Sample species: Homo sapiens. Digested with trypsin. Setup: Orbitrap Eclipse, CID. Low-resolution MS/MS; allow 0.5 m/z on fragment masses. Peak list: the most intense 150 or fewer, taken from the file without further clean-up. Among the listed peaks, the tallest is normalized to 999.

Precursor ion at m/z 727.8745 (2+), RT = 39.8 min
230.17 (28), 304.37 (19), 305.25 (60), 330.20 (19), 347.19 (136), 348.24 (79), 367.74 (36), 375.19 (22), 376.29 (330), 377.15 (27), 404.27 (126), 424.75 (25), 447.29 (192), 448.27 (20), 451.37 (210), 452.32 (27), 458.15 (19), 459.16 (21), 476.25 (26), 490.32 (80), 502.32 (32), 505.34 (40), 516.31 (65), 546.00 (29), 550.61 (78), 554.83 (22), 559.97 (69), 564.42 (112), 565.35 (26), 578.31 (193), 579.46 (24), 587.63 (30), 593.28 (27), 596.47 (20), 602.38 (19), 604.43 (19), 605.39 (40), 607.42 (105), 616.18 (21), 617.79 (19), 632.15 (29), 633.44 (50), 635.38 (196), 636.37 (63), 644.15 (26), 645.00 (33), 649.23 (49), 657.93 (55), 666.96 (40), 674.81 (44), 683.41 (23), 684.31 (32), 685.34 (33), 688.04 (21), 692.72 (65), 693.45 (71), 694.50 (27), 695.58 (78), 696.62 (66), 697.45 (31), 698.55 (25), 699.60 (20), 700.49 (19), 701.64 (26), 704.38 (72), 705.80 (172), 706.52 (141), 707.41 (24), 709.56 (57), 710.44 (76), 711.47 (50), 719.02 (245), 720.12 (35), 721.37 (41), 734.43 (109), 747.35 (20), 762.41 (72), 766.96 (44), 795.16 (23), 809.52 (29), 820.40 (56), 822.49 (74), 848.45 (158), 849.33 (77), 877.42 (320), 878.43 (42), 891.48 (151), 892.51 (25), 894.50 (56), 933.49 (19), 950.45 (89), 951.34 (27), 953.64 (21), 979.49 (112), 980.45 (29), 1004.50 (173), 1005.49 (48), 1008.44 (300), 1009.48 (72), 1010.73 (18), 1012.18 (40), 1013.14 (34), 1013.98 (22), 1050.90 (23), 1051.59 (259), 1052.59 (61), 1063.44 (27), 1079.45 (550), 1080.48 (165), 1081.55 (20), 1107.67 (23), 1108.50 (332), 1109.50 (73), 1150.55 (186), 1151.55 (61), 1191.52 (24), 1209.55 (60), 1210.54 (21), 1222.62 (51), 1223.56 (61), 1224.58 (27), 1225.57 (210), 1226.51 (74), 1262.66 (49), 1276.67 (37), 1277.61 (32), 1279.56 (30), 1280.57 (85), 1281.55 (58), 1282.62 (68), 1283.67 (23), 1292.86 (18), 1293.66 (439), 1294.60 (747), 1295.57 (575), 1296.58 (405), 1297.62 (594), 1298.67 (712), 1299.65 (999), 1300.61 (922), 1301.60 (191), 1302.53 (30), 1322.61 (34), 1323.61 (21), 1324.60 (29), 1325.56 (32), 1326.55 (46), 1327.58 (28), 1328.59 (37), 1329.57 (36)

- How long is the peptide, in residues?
  11 residues.

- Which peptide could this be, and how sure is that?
  1) [TMTpro]-AAMGVNMETAR (99%)

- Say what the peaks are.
  y(3): 347.19
y(4): 476.25
y(6): 721.37
y(7): 820.40
y(8): 877.42
y(9): 1008.44
y(10): 1079.45
b(1): 376.29
b(2): 447.29
b(3): 578.31
b(4): 635.38
b(5): 734.43
b(6): 848.45
b(7): 979.49
b(8): 1108.50
b(9): 1209.55
b(10): 1280.57
y(3)-NH3: 330.20
b(10)-H2O: 1262.66
y(5) or a(4): 607.42
precursor-H2O^2: 719.02
b(1) isotope: 377.15
b(2) isotope: 448.27
b(3) isotope: 579.46
b(4) isotope: 636.37
b(6) isotope: 849.33
y(8) isotope: 878.43
b(7) isotope: 980.45
y(9) isotope: 1009.48
y(10) isotope: 1080.48
b(8) isotope: 1109.50
b(9) isotope: 1210.54
b(10) isotope: 1281.55

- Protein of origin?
  V-type proton ATPase subunit B, kidney isoform (ATP6V1B1, P15313), residues 226 to 236 (other genes whose proteins hold it: 1).

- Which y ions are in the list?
  y3, y4, y6, y7, y8, y9 and y10.

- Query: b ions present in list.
  b1, b2, b3, b4, b5, b6, b7, b8, b9 and b10.

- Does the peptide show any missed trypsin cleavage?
  No missed sites.